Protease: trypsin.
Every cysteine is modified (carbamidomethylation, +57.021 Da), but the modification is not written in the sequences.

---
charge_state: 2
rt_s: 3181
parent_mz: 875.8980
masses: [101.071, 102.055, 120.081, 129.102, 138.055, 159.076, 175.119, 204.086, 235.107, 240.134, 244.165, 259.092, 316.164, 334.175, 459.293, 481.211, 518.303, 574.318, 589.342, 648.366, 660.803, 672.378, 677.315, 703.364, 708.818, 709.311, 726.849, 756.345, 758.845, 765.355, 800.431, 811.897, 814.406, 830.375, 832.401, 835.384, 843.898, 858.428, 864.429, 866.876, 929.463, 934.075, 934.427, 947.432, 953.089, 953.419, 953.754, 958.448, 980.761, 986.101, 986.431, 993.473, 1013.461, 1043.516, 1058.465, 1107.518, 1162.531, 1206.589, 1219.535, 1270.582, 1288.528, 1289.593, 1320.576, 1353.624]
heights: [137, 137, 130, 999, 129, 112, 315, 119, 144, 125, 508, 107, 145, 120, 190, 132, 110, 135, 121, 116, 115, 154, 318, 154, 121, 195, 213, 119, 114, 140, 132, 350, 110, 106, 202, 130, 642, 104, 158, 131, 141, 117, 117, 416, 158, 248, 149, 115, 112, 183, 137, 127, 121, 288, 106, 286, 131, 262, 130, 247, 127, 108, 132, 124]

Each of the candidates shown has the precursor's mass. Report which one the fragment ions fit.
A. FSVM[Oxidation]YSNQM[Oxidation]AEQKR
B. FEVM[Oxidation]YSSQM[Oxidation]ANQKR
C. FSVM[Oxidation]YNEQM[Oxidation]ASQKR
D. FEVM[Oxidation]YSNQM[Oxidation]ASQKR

Choice C (FSVM[Oxidation]YNEQM[Oxidation]ASQKR).

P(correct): 99%
Fragment assignments: Imm-Q 101.071, Imm-E 102.055, Imm-F 120.081, y1 175.119, b2 235.107, b3-H2O 316.164, b3 334.175, b4 481.211, y4 518.303, y5 589.342, y6-CH4SO 672.378, y11-CH4SO²⁺ 677.315, y11²⁺ 709.311, y12-CH4SO²⁺ 726.849, y12²⁺ 758.845, y7-CH4SO 800.431, p-CH4SO²⁺ 843.898, y7 864.429, y8 993.473, y9-CH4SO 1043.516, y9 1107.518, y10-CH4SO 1206.589, y10 1270.582, y11-CH4SO 1353.624